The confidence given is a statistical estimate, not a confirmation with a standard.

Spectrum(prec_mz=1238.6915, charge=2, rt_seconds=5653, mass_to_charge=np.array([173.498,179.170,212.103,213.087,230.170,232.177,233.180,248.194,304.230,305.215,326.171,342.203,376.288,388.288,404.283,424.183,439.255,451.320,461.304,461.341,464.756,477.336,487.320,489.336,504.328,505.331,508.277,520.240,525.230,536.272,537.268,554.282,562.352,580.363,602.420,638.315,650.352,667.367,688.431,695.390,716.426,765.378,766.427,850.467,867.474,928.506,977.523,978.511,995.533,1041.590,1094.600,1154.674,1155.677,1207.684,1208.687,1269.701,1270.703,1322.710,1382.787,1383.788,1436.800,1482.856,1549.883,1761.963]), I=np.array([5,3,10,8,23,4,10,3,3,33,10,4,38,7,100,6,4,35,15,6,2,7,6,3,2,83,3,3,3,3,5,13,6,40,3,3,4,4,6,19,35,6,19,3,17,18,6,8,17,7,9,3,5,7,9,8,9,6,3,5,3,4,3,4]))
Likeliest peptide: [+304.2071]-VTPNPDLLDLVQTADEK[+304.2071] [99%]
Modified residues: a TMTpro tag on the N-terminus and a TMTpro tag on K17
Chemical formula: C97[13C]14H184N22[15N]4O36
Calculated mass: 2475.3718 Da
Error: -1.3 ppm
Explained intensity: 83%
Backbone bonds with an ion: 14 of 16
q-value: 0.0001
From protein: Synaptopodin (Synpo, Q9Z327)
Position in protein: 622-638
Taxon: Rattus norvegicus
Measured neutral mass: 2475.368 Da
Order not fixed by the main ion series: P3-N4, P5-D6
Matched peaks: b1 at 404.283 | b2 at 505.331 | y2 at 580.363 | a1 at 376.288 | y1 at 451.320 | b4 at 716.426 | whole tag at 305.215 | y3 at 695.390 | y4 at 766.427 | b6 at 928.506 | y5 at 867.474 | y6 at 995.533 | int(PDLLD) at 554.282 | int(PN) at 212.103 | int(PDL) at 326.171 | y7 at 1094.600 | b9 isotope at 1270.703 | y8 isotope at 1208.687 | y6-NH3 at 978.511 | b9 at 1269.701 | int(PD) at 213.087 | b7 at 1041.590 | a2 at 477.336 | y8 at 1207.684 | b2-H2O at 487.320 | y9 at 1322.710 | int(PNPD) at 424.183 | y6-H2O at 977.523 | a4 at 688.431 | y2-H2O at 562.352 | int(PNPDL) at 537.268 | b8 isotope at 1155.677 | b10 isotope at 1383.788 | int(DLL) at 342.203 | int(PDLL) at 439.255 | int(PDLLDL) at 667.367 | int(PNPDLL) at 650.352 | b8 at 1154.674 | b10 at 1382.787

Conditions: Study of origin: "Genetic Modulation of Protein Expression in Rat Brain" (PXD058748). The biological material was derived from Rattus norvegicus. Recorded for this sample: material: whole brain. Digestion protease: trypsin. Precursors were fragmented using HCD; instrument: Orbitrap Fusion.